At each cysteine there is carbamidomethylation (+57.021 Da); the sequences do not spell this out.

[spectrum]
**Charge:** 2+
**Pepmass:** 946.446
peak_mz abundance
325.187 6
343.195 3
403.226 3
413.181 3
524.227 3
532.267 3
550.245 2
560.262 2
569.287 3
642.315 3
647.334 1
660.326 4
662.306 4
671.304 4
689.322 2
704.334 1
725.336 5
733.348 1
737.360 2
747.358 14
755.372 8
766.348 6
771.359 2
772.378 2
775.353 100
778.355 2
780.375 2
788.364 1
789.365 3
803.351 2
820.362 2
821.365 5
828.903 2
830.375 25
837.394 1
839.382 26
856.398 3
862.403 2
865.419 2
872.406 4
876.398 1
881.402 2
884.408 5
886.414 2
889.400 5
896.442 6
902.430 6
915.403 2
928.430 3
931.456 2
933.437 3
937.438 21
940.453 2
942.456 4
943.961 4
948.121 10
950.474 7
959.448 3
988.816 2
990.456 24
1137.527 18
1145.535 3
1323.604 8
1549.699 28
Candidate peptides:
1. LTQPEWFGWSQEK(succ)R (prob. 90%)
Mods: succinylation on K13
Elemental formula: C87H122N22O26
Calculated monoisotopic mass: 1890.8901 Da
Bond coverage: 10 of 13
Neutral mass: 1890.877 Da
Annotated peaks:
403.23  y(2) +K(succ)R
532.27  y(3) +E
660.33  y(4) +Q
747.36  y(5) +S
933.44  y(6) +W
990.46  y(7) +G
1137.53  y(8) +F
1323.60  y(9) +W
662.31  y(9)^2+
1549.70  y(11) +PE
775.35  y(11)^2+
839.38  y(12)^2+ +Q
343.20  b(3) +LTQ
569.29  b(5) +PE
755.37  b(6) +W
902.43  b(7) +F
959.45  b(8) +G
1145.54  b(9) +W
642.32  y(4)-H2O
560.26  y(8)-H2O^2+
766.35  y(11)-H2O^2+
830.38  y(12)-H2O^2+
325.19  b(3)-H2O
737.36  b(6)-H2O
931.46  a(8)
937.44  parent-H2O^2+
413.18  int. PEW
803.35  int. PEWFGW

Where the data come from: Digest: trypsin.